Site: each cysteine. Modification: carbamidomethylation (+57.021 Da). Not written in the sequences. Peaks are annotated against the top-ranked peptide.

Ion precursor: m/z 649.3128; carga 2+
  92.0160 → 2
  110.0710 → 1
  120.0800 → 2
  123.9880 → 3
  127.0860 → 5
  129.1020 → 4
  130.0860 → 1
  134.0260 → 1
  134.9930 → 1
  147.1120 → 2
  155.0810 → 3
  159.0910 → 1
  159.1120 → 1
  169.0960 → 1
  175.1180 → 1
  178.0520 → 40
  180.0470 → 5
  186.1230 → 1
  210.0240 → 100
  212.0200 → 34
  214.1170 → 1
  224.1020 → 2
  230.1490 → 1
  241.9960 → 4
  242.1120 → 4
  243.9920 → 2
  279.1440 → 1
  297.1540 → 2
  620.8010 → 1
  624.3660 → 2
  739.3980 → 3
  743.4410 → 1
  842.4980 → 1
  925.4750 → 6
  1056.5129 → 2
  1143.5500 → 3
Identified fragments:
ion	m/z
y(1)	147.1120
y(5)	624.3660
y(6)	739.3980
y(7)	925.4750
y(8)	1056.5129
y(9)	1143.5500
y(10) 2+	620.8010
b(2)	155.0810
b(3)	242.1120
y(1)-H2O	129.1020
y(1)-NH3	130.0860
b(3)-H2O	224.1020
a(2)	127.0860
a(3)	214.1170
immonium F	120.0800
immonium W	159.0910
ID: GPSMWDTFTKK
Assignment confidence: 0.90
Molecular formula: C59H88N14O17S
Share of listed intensity explained: 17%
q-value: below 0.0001
Observed mass: 1296.611 Da
Residues the ladder does not order: T7-K10

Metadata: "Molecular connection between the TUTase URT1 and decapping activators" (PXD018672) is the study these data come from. Organism(s): Arabidopsis thaliana. For digestion, trypsin was used.